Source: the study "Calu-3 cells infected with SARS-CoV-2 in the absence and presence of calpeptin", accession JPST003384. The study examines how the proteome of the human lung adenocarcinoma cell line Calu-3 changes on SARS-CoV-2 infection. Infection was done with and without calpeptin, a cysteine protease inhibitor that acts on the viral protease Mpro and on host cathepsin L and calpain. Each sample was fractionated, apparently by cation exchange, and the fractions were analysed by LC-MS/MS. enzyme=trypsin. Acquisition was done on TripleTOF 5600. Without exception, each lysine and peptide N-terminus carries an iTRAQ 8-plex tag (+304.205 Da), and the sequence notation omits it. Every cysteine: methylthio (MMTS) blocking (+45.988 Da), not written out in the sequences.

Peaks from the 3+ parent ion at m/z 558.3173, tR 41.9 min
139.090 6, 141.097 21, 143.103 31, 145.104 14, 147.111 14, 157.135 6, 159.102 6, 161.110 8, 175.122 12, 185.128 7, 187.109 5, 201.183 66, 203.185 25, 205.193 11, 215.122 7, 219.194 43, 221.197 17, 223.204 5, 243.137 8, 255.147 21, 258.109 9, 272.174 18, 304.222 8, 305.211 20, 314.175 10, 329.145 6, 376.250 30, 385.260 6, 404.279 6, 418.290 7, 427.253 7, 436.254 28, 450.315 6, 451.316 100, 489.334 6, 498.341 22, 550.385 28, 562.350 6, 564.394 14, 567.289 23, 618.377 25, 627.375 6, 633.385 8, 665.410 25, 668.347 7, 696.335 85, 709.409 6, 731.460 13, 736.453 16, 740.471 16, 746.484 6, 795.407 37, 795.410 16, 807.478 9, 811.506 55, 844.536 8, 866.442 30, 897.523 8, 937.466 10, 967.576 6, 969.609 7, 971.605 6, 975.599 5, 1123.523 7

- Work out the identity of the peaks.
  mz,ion
451.316,y1
550.385,y2
665.410,y3
736.453,y4
807.478,y5
436.254,b1
567.289,b2
696.335,b3
795.407,b4
866.442,b5
937.466,b6
1123.523,b8
668.347,a3
258.109,int. AAD
329.145,int. AAAD
305.211,whole tag

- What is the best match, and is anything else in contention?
  MMEVAAADVK
Probability: 0.90

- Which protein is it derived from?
  Cytosolic non-specific dipeptidase (CNDP2, Q96KP4), residues 44 to 53.

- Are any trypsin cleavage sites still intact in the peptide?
  No site was missed.

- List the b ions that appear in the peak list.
  b1, b2, b3, b4, b5, b6 and b8.